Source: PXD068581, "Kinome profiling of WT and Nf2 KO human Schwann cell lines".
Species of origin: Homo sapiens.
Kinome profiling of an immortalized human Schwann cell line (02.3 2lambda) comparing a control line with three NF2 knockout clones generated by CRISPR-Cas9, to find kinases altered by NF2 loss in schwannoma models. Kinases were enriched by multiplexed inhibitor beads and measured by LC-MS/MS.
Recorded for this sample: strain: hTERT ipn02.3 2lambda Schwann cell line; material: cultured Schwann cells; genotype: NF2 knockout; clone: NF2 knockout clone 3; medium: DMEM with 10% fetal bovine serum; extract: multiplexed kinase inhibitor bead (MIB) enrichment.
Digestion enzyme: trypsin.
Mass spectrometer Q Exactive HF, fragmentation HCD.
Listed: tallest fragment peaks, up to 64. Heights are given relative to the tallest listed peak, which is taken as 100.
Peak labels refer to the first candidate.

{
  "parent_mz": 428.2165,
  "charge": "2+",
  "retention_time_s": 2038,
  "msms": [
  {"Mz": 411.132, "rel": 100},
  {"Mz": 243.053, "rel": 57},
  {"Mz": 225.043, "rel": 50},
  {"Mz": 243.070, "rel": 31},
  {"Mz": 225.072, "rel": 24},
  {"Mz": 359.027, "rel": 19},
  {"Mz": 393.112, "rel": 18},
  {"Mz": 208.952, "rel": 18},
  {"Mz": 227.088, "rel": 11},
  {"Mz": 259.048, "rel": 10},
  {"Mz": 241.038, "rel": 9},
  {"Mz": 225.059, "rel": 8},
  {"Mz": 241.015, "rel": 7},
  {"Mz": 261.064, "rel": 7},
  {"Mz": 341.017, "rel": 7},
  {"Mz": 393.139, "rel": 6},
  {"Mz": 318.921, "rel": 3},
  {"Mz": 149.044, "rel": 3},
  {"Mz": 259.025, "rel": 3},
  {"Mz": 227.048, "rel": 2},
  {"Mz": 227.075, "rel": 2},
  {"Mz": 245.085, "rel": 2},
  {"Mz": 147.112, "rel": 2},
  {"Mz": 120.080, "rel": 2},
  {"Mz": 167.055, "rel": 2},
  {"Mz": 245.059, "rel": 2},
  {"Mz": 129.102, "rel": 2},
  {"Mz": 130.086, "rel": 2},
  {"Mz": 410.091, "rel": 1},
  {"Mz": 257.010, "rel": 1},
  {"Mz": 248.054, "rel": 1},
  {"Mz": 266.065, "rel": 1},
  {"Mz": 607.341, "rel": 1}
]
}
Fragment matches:
147.112,y1 +K
607.341,y5
129.102,y1-H2O
130.086,y1-NH3
120.080,imm(F)
Leading candidate: TM[+15.9949]DVFVK 0.35